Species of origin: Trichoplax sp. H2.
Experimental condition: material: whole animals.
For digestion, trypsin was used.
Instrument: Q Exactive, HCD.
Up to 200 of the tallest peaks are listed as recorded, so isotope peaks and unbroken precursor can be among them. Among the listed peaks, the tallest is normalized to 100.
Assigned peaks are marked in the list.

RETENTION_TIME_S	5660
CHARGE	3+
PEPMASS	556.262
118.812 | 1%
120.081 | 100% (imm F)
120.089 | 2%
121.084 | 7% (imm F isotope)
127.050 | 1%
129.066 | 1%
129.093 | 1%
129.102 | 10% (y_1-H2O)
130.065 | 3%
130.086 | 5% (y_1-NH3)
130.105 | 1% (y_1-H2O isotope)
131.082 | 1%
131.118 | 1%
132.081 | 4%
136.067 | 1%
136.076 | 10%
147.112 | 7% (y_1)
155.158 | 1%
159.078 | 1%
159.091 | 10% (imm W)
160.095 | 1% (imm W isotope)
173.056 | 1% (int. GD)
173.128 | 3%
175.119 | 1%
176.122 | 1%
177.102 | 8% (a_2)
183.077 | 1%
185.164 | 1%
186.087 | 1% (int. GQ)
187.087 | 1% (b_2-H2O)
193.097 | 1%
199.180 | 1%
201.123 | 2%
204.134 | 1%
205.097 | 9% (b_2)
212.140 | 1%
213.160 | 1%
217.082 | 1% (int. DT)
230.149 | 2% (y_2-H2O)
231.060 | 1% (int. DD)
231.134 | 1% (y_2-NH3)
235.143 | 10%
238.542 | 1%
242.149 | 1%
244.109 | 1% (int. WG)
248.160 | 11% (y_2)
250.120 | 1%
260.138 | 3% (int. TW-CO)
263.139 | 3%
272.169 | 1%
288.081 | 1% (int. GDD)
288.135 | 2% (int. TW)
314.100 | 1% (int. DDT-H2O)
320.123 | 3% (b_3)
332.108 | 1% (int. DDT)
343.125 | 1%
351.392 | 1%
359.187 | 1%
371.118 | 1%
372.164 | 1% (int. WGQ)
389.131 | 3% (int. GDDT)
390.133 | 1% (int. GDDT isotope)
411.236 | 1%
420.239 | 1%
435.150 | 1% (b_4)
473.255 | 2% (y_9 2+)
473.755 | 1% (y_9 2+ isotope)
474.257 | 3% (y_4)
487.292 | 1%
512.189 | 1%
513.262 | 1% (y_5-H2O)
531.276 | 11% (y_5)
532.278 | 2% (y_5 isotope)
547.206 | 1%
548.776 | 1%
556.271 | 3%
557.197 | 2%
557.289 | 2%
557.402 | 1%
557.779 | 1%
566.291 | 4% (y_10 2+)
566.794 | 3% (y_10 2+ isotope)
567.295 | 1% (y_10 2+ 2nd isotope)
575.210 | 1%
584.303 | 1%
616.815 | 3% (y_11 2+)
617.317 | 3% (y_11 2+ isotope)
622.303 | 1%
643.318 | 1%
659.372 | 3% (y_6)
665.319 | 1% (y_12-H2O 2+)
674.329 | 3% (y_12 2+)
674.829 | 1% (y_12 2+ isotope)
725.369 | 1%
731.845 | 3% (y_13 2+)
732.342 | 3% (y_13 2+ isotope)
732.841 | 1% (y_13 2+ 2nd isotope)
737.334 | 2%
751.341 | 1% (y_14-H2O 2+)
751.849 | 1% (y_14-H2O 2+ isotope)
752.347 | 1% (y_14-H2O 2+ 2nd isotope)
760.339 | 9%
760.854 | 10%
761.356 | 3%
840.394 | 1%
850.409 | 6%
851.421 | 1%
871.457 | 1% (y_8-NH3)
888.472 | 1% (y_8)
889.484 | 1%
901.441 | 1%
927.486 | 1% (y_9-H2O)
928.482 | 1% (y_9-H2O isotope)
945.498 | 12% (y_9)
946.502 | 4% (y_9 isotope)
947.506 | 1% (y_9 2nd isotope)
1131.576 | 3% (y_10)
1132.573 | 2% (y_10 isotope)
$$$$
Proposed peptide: FGDDTWGQTKGPETK
ID confidence: 0.99
PTMs: none
Molecular formula: C73H107N19O26
Monoisotopic mass: 1665.7635 Da
Intensity explained: 72%
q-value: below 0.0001
Stretches of unproven order: F1-G2, Q8-T9, P12-E13